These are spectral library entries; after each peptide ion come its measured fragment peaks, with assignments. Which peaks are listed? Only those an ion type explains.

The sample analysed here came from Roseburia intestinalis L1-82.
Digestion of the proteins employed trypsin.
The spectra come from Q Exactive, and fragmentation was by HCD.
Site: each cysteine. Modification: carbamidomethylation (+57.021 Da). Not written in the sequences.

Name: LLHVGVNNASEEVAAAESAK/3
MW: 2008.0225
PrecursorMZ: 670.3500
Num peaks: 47
143.0812 7 internal AA
147.1125 16 y1
189.0868 8 internal SE-CO
199.0712 11 internal SE-H2O
199.1802 26 a2
201.0867 7 internal AE
201.1229 12 y2-NH3
209.1395 5 internal HV-CO
217.0816 21 internal SE
218.1494 15 y2
227.1750 29 b2
229.0925 9 internal NN
237.1338 7 internal HV
241.0814 10 internal EE-H2O
259.0920 14 internal EE
270.1082 9 internal ASE-H2O
272.1236 5 internal AAE
288.1191 6 internal ASE
305.1815 36 y3
328.1134 6 internal SEE-H2O
343.1607 5 internal AAAE
346.1242 14 internal SEE
364.2334 38 b3
415.7281 9 b8-NH3^2+
416.2136 7 y4-H2O
424.2419 15 b8^2+
434.2245 17 y4
459.7590 8 b9^2+
463.3020 14 b4
505.2614 34 y5
520.3235 11 b5
558.7927 5 b11-H2O^2+
576.2982 57 y6
619.3924 18 b6
647.3347 100 y7
733.4345 24 b7
746.4026 40 y8
830.4499 5 b8-NH3
847.4772 29 b8
875.4453 28 y9
918.5148 18 b9
986.4713 5 y10-H2O
987.5438 9 b10-H2O
1004.4883 18 y10
1091.5215 28 y11
1134.5984 6 b11
1263.6318 13 b12
Est. probability: 99%

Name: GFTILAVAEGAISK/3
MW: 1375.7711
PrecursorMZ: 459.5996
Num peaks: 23
102.0552 24 imm E
120.0809 100 imm F
129.1022 27 y1-H2O
130.0863 12 y1-NH3
147.1127 13 y1
177.1021 81 a2
201.1229 13 y4-NH3^2+
205.0973 13 b2
234.1447 47 y2
242.1500 7 internal AVA
258.1079 22 internal AEG
288.1334 11 b3-H2O
306.1442 12 b3
328.2234 6 internal TIL
329.1451 18 internal AEGA
329.1815 5 y7-H2O^2+
347.2287 13 y3
475.2874 26 y5
585.3383 15 b6-H2O
604.3275 20 y6
675.3655 32 y7
774.4353 6 y8
845.4708 6 y9
Est. probability: 99%

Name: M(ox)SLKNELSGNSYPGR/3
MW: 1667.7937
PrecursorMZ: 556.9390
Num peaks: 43
127.0502 4 internal SG-H2O
136.0757 19 imm Y
145.0607 4 internal SG
155.0816 3 internal PG
158.0926 3 y1-NH3
165.1002 8 y3^2+
172.0715 7 internal GN
175.1189 23 y1
201.1232 4 internal SL
202.0817 4 internal NS
207.0797 6 a2
226.0824 3 internal NE-H2O
232.1403 7 y2
235.0746 18 b2
241.0928 5 internal SGN-H2O
244.0923 6 internal NE
259.1028 6 internal SGN
312.1667 25 y3-NH3
329.1930 100 y3
348.1582 15 b3
351.1683 3 b6-H2O^2+
357.1779 3 internal NEL
360.1729 8 b6^2+
416.7158 3 b7^2+
475.2329 3 y4-NH3
476.2544 3 b4
485.2714 4 internal LKNE
492.2567 31 y4
579.2888 41 y5
589.2759 4 b11^2+
590.2972 6 b5
655.3384 5 b6-CH4SO
676.3043 5 y6-NH3
691.3455 3 a6
693.3314 19 y6
719.3387 30 b6
733.3249 10 y7-NH3
750.3521 33 y7
819.3734 6 y8-H2O
820.3584 20 y8-NH3
832.4225 6 b7
837.3845 51 y8
1159.5372 3 b11-H2O
Est. probability: 99%

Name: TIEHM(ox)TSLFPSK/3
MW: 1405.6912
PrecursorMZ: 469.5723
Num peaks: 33
102.0553 4 imm E
110.0715 15 imm H
120.0809 39 imm F
129.1023 28 y1-H2O
130.0864 10 y1-NH3
147.1127 20 y1
157.0971 6 y3-H2O^2+
166.1027 2 y3^2+
173.1286 3 internal SL-CO
185.0922 7 internal PS
187.1440 100 a2
197.1285 3 b2-H2O
201.1232 3 internal SL
215.1389 10 b2
216.1340 6 y2-H2O
234.1446 16 y2
239.1136 3 internal EH-CO
249.0986 11 internal EH-H2O
267.1085 12 internal EH
313.1870 6 y3-H2O
331.1973 58 y3
396.1337 4 internal EHM(ox)-H2O
414.1436 3 internal EHM(ox)
478.2661 13 y4
500.2671 4 y9-CH4SO^2+
532.2670 5 y9^2+
587.7811 4 y10-H2O^2+
591.3507 4 y5
678.3777 3 y6
779.4267 4 y7
798.3389 2 b7-H2O
862.4653 4 y8-CH4SO
926.4608 4 y8
Est. probability: 99%

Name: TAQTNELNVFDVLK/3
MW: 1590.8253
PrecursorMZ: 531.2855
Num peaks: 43
120.0809 63 imm F
129.1022 36 y1-H2O
130.0863 19 y1-NH3
145.0970 47 a2
147.1126 37 y1
173.0919 32 b2
186.1237 31 internal NV-CO
187.1076 4 internal DV-CO
214.1187 25 internal NV
215.1026 6 internal DV
216.0976 14 internal TN
226.0822 5 internal NE-H2O
228.1342 7 internal LN
230.1135 11 internal QT
235.1074 6 internal FD-CO
242.1859 5 y2-H2O
244.0927 17 internal NE
260.1968 50 y2
263.1028 26 internal FD
283.1396 5 b3-H2O
301.1504 20 b3
327.1299 5 internal TNE-H2O
339.1660 11 internal NEL-H2O
344.1566 4 internal QTN
345.1405 19 internal TNE
357.1761 5 internal NEL
359.2650 29 y3
362.1702 57 internal VFD
384.1869 12 b4-H2O
402.1976 13 b4
473.1994 14 internal QTNE
474.2927 43 y4
476.2151 29 internal NVFD
498.2304 11 b5-H2O
499.2153 14 b5-NH3
621.3600 100 y5
627.2737 21 b6-H2O
628.2570 13 b6-NH3
645.2832 40 b6
720.4283 33 y6
817.4442 26 y7-NH3
834.4712 72 y7
855.3857 5 b8-NH3
Est. probability: 99%

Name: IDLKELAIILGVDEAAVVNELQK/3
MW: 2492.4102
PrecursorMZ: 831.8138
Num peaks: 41
171.1127 11 internal LG
199.1802 14 internal II-CO
214.1184 9 internal VN
227.1751 18 internal II
229.1181 10 b2
242.1497 17 internal LQ
244.0925 17 internal NE
245.0766 36 internal DE
257.1604 17 y2-H2O
258.1445 28 y2-NH3
272.1238 21 internal GVD
275.1711 27 y2
284.1964 15 internal ILG
298.2121 9 internal LAI
316.1135 29 internal DEA
343.1610 18 internal VNE
357.1764 17 internal NEL
385.2076 22 internal LGVD
387.1508 16 internal DEAA
388.2550 24 y3
442.2621 9 internal KELA
456.2449 9 internal VNEL
499.2863 10 y4-H2O
505.3163 13 b9^2+
517.2988 19 y4
599.3403 13 b5
614.3171 9 y5-NH3
631.3403 56 y5
712.4230 19 b6
730.4084 79 y6
783.4598 41 b7
829.4772 53 y7
896.5443 100 b8
900.5139 60 y8
971.5517 32 y9
1009.6287 59 b9
1100.5941 16 y10
1122.7129 12 b10
1179.7318 17 b11
1215.6205 30 y11
1371.7142 17 y13
Est. probability: 99%